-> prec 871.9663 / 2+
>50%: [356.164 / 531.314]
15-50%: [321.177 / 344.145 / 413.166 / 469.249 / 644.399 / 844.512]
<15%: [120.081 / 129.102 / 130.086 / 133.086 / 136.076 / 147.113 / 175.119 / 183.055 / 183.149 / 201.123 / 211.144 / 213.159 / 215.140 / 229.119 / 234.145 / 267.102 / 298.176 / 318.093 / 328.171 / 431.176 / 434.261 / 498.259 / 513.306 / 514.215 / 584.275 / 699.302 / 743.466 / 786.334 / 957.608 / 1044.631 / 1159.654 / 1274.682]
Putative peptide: C(+39.99)LVLDDSLTVLPISSK [moderate]
Neutral mass: 1741.918 Da
What each peak is: y1-H2O at 129.102; y1-NH3 at 130.086; y1 at 147.113; int LP-CO at 183.149; int SL at 201.123; int LP at 211.144; int LV at 213.159; int LT at 215.140; int LD at 229.119; y2 at 234.145; int PIS at 298.176; int DDS at 318.093; y3 at 321.177; a3 at 328.171; int LDD at 344.145; b3 at 356.164; int LDDS at 431.176; y4 at 434.261; b4 at 469.249; y5-H2O at 513.306; y5 at 531.314; b5 at 584.275; y6 at 644.399; b6 at 699.302; y7 at 743.466; b7 at 786.334; y8 at 844.512; y10 at 1044.631; y11 at 1159.654; y12 at 1274.682

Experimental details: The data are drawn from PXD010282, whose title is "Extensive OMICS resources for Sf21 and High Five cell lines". The study covers Spodoptera frugiperda and Trichoplusia ni. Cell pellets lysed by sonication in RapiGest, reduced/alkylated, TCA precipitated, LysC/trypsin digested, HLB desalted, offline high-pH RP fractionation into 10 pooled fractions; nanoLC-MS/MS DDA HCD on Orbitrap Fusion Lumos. Sample details: strain: Sf21; material: cells; extract: tryptic peptides, high pH reversed-phase prefractionated; method: MaxQuant Andromeda peak list, HCD FTMS. Peptides were generated by digestion with trypsin. Multiply charged fragments may be listed at their singly charged m/z, since the data were charge-deconvoluted.